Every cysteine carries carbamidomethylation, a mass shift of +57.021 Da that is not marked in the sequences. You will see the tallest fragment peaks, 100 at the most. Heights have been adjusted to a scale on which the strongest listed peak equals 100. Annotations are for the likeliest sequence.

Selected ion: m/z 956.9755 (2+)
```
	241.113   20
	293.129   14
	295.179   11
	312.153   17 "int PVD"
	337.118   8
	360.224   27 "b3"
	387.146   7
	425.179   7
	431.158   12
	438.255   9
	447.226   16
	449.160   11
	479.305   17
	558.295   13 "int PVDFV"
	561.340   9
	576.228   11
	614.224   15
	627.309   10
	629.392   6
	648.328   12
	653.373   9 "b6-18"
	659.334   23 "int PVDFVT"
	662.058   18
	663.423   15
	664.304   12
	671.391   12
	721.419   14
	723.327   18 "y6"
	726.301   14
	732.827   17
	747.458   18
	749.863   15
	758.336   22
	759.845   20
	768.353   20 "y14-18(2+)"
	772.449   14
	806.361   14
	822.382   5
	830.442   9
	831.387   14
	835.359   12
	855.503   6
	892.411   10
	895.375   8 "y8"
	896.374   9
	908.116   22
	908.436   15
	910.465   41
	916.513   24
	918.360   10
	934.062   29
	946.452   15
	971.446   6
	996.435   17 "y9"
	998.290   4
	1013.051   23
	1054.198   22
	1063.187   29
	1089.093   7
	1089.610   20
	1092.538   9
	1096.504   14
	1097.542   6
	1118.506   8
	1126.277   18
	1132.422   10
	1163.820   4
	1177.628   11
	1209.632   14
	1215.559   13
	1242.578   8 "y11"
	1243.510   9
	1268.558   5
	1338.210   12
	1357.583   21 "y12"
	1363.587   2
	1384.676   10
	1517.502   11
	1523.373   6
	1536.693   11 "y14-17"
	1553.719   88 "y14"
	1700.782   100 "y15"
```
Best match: IVFPVDFVTGDKFDENA 75%

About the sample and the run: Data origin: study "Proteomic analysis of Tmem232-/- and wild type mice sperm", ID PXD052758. Derived from Mus musculus. Proteins were cut into peptides with trypsin. The spectra were recorded on timsTOF Pro. The peak lists were processed by MaxQuant, which moves fragments of known charge to their 1+ m/z.